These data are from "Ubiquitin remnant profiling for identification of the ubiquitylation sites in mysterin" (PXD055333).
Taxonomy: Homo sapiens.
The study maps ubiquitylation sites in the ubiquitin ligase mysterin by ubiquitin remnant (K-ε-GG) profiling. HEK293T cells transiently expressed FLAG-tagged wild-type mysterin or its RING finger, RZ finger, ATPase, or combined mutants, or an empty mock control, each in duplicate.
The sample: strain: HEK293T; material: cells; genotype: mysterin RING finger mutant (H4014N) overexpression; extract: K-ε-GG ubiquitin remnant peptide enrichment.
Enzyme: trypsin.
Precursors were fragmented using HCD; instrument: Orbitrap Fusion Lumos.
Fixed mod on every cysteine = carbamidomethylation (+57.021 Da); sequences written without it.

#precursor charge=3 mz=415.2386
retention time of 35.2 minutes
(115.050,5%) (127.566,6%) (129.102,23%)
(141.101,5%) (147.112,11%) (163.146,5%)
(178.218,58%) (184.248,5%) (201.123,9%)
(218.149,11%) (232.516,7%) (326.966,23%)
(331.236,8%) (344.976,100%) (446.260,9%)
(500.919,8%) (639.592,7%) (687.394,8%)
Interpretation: KAK[GG]DQLDIAK - 60%; alternatively K[GG]AKDQLDIAK - 40%
Neutral mass: 1242.694 Da
What each peak is, assuming the first:
ion	m/z
y1-H2O	129.10
y1	147.11
y2-NH3	201.12
y2	218.15
y3	331.24
y4	446.26
y6	687.39